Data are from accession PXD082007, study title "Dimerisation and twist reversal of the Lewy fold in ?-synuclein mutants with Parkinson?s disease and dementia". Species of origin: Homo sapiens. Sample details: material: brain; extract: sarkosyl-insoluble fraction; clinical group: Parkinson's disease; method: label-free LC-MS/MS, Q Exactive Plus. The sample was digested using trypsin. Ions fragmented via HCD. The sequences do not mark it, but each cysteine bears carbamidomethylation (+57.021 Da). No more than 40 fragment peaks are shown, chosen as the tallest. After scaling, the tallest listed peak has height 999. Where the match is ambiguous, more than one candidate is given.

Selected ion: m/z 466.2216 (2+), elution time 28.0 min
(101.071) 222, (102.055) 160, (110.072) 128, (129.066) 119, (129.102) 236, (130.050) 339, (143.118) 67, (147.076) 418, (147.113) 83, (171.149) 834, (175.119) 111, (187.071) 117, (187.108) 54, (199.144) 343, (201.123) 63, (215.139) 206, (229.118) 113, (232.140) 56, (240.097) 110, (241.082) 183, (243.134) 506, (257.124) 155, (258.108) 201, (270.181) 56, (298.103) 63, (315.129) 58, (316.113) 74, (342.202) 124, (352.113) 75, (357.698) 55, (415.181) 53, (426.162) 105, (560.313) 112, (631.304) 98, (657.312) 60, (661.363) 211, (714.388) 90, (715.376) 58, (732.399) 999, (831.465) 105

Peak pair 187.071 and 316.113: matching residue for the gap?
The step is 129.042; glutamate (E) has residue mass 129.043 and matches it.

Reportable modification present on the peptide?
No, there is none to report.

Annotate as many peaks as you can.
- 101.071: immonium Q
- 102.055: a1
- 129.066: y1-H2O
- 130.050: y1-NH3
- 147.076: y1
- 187.071: b2
- 257.124: y2-H2O
- 258.108: y2-NH3
- 298.103: b3-H2O
- 316.113: b3
- 657.312: b6

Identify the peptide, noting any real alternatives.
{"EGEDLIQQ": "highly likely"}

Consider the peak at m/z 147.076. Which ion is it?
Ion y1 is the peak at m/z 147.076: the last residue (Q), charge 1+.

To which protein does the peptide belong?
Kalirin (KALRN, O60229), residues 700 to 707 (other genes whose proteins hold it: 1).